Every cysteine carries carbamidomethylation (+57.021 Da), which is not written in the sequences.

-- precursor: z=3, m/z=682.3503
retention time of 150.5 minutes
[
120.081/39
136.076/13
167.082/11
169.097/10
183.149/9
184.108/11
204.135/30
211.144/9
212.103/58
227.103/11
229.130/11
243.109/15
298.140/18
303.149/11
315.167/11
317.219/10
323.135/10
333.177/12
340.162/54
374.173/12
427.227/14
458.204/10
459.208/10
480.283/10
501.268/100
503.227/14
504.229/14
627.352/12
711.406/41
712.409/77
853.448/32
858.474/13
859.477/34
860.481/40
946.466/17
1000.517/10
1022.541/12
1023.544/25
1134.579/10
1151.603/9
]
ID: unknown

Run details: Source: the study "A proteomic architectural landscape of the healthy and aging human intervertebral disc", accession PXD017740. Sample source (organism): Homo sapiens. Sample details: material: intervertebral disc; extract: 4M guanidine hydrochloride extract, tryptic peptides; fraction: high pH reversed-phase fraction 2. The sample was digested using trypsin. Setup: Orbitrap Fusion Lumos, HCD.